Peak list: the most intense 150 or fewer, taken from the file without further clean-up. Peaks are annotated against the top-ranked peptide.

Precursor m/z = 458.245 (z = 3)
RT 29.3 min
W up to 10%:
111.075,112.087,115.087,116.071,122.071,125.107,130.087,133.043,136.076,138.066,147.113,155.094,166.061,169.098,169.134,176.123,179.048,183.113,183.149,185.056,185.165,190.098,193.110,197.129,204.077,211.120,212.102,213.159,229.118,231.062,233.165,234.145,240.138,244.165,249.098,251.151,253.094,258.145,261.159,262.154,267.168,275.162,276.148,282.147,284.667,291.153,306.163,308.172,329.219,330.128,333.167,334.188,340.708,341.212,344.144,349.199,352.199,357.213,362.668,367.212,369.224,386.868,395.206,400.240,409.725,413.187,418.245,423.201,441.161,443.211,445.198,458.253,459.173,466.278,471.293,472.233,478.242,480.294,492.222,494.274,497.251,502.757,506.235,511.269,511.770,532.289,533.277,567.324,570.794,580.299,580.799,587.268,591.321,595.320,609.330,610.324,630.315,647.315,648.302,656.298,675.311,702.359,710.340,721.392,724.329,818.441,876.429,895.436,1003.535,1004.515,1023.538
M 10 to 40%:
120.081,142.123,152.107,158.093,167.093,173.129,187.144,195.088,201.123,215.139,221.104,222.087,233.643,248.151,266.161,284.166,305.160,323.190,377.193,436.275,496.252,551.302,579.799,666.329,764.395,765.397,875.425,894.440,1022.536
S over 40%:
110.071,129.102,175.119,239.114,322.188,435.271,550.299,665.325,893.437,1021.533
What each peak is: {"435.27": "y3", "110.07": "Imm-H", "550.30": "y4", "322.19": "y2", "175.12": "y1", "239.11": "int(TH)", "893.44": "y7", "1021.53": "y8", "665.33": "y5", "764.40": "y6", "187.14": "a2", "266.16": "int(HK)", "305.16": "y2-NH3", "120.08": "Imm-F", "894.44": "y7 M+1", "1022.54": "y8 M+1", "551.30": "y4 M+1", "436.28": "y3 M+1", "201.12": "int(EV-CO)", "666.33": "y5 M+1", "579.80": "y9++", "875.43": "y7-H2O", "221.10": "int(TH-H2O)", "377.19": "int(HKE-H2O)", "158.09": "y1-NH3", "496.25": "int(THKE)", "765.40": "y6 M+1", "215.14": "b2", "323.19": "y2 M+1", "609.33": "b5", "211.12": "int(TH-CO)", "395.21": "int(HKE)", "876.43": "y7-H2O M+1", "352.20": "b3", "367.21": "int(THK)", "580.30": "y9++ M+1", "344.14": "int(EVD)", "511.27": "y8++", "233.17": "int(LF-CO)", "229.12": "int(EV)", "258.15": "int(KE)", "591.32": "b5-H2O", "334.19": "b3-H2O", "1023.54": "y8 M+2", "533.28": "y4-NH3", "480.29": "b4", "261.16": "int(LF)", "418.25": "y3-NH3", "330.13": "int(VDD)", "895.44": "y7 M+2", "111.08": "Imm-H M+1", "648.30": "y5-NH3", "112.09": "Imm-R-NH3", "511.77": "y8++ M+1", "231.06": "int(DD)", "306.16": "y2-NH3 M+1", "386.87": "y9+++", "570.79": "y9-H2O++", "532.29": "y4-H2O", "494.27": "int(HKEV)", "459.17": "int(EVDD)", "357.21": "int(KEV)", "349.20": "int(THK-H2O)", "197.13": "b2-H2O", "176.12": "y1 M+1", "502.76": "y8-NH3++", "497.25": "int(THKE) M+1", "647.32": "y5-H2O", "333.17": "y5++", "580.80": "y9++ M+2", "443.21": "int(VDDL)"}
Plausible peptides:
* LTHKEVDDLFR - 99%
Formula: C61H97N17O19 | Calculated monoisotopic mass: 1371.7147 Da | Share of listed intensity explained: 71% | Backbone bonds with an ion: 9 of 10 | Residues whose order the peaks leave open: L1-T2

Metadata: Conditions of this sample: run type: standard. Fragmentation was done with HCD. The peptides are synthetic standards.